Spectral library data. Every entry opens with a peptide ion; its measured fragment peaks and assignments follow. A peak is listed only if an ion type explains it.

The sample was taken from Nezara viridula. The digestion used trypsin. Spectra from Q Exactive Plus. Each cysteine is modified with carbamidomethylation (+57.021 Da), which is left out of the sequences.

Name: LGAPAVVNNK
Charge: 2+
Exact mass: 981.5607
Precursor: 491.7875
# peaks
1. 70.0657 | 6157 <imm. P>
2. 72.0814 | 1673 <imm. V>
3. 84.0812 | 3632 <imm. K-NH3>
4. 86.0968 | 9779 <imm. L/I>
5. 87.0558 | 292 <imm. N>
6. 129.1023 | 4499 <y1-H2O>
7. 130.0863 | 1465 <y1-NH3>
8. 141.1021 | 1377 <int AP-CO>
9. 143.1176 | 685 <a2>
10. 147.1126 | 2276 <y1>
11. 169.0967 | 2610 <int AP>
12. 171.1125 | 6039 <b2>
13. 240.1337 | 841 <int APA>
14. 242.1499 | 2002 <b3>
15. 261.1554 | 638 <y2>
16. 268.1655 | 1431 <int PAV>
17. 371.2158 | 9999 <y7 2+>
18. 375.1980 | 1251 <y3>
19. 406.7343 | 700 <y8 2+>
20. 474.2688 | 2070 <y4>
21. 573.3344 | 1932 <y5>
22. 644.3715 | 2859 <y6>
23. 724.3964 | 247 <y7-NH3>
24. 741.4258 | 4477 <y7>
25. 869.4826 | 1341 <y9>
//
Estimated confidence: secure, 99%

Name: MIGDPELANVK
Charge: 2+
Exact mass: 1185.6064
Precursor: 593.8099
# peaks
1. 84.0810 | 275 <imm. K-NH3>
2. 86.0968 | 1806 <imm. L/I>
3. 104.0530 | 1688 <imm. M>
4. 129.1022 | 482 <y1-H2O>
5. 130.0859 | 251 <y1-NH3>
6. 143.1181 | 163 <int IG-CO>
7. 147.1125 | 769 <y1>
8. 171.1121 | 225 <int IG>
9. 217.1365 | 9999 <a2>
10. 227.1023 | 285 <int PE>
11. 245.1312 | 2153 <b2>
12. 246.1795 | 145 <y2>
13. 270.1071 | 305 <int GDP>
14. 286.1384 | 526 <int IGD>
15. 302.1518 | 367 <b3>
16. 340.1859 | 264 <int PEL>
17. 360.2233 | 536 <y3>
18. 385.7224 | 932 <y7 2+>
19. 411.2243 | 162 <int PELA>
20. 417.1778 | 695 <b4>
21. 431.2625 | 559 <y4>
22. 525.2657 | 267 <int PELAN>
23. 544.3455 | 599 <y5>
24. 624.3329 | 392 <int PELANV>
25. 673.3888 | 176 <y6>
26. 770.4389 | 4731 <y7>
27. 885.4647 | 333 <y8>
28. 942.4861 | 3764 <y9>
29. 1055.5729 | 349 <y10>
//
Estimated confidence: secure, 99%

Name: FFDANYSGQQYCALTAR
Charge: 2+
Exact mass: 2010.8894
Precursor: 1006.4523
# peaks
1. 175.1187 | 1250 <y1>
2. 186.0873 | 485 <int AN>
3. 187.0718 | 238 <int DA>
4. 246.1555 | 1550 <y2>
5. 250.1178 | 210 <int NY-CO>
6. 263.1017 | 199 <int FD>
7. 267.1488 | 3100 <a2>
8. 278.1127 | 221 <int NY>
9. 295.1440 | 1152 <b2>
10. 301.1143 | 986 <int DAN>
11. 334.1393 | 652 <int FDA>
12. 347.2028 | 3100 <y3>
13. 410.1701 | 3466 <b3>
14. 436.1828 | 509 <int ANYS>
15. 448.1824 | 687 <int FDAN>
16. 453.2122 | 497 <a4>
17. 460.2865 | 1440 <y4>
18. 464.1755 | 475 <int DANY>
19. 481.2057 | 515 <b4>
20. 531.3256 | 1640 <y5>
21. 578.2214 | 1290 <b5-NH3>
22. 595.2482 | 665 <b5>
23. 691.3552 | 2717 <y6>
24. 741.2908 | 419 <b6-NH3>
25. 758.3140 | 929 <b6>
26. 828.3214 | 455 <b7-NH3>
27. 854.4174 | 3215 <y7>
28. 965.4543 | 502 <y8-NH3>
29. 982.4761 | 3039 <y8>
30. 1110.5420 | 1460 <y9>
31. 1167.5565 | 5229 <y10>
32. 1236.5743 | 205 <y11-H2O>
33. 1237.5709 | 914 <y11-NH3>
34. 1254.5887 | 9999 <y11>
35. 1417.6530 | 3901 <y12>
36. 1514.6713 | 420 <y13-NH3>
37. 1531.6970 | 2420 <y13>
38. 1602.7219 | 659 <y14>
39. 1717.7462 | 1001 <y15>
//
Estimated confidence: secure, 99%

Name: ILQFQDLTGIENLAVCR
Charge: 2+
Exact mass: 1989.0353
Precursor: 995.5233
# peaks
1. 175.1186 | 1681 <y1>
2. 199.1801 | 3252 <a2>
3. 227.1753 | 3178 <b2>
4. 242.1493 | 1512 <int LQ>
5. 248.1384 | 620 <int QF-CO>
6. 276.1340 | 1921 <int QF>
7. 335.1482 | 4606 <y2>
8. 355.2330 | 5082 <b3>
9. 404.1930 | 469 <int QFQ>
10. 434.2178 | 2661 <y3>
11. 502.3020 | 770 <b4>
12. 505.2537 | 3491 <y4>
13. 618.3307 | 701 <y5>
14. 630.3520 | 547 <b5>
15. 732.3788 | 2834 <y6>
16. 745.3833 | 1991 <b6>
17. 861.4224 | 5454 <y7>
18. 873.4256 | 656 <y15-H2O 2+>
19. 873.9356 | 769 <y15-NH3 2+>
20. 974.5004 | 1797 <y8>
21. 1031.5284 | 9999 <y9>
22. 1132.5750 | 8554 <y10>
23. 1245.6620 | 5600 <y11>
24. 1360.6868 | 6723 <y12>
25. 1471.7336 | 1561 <y13-NH3>
26. 1488.7422 | 4084 <y13>
27. 1635.8192 | 4963 <y14>
//
Estimated confidence: secure, 99%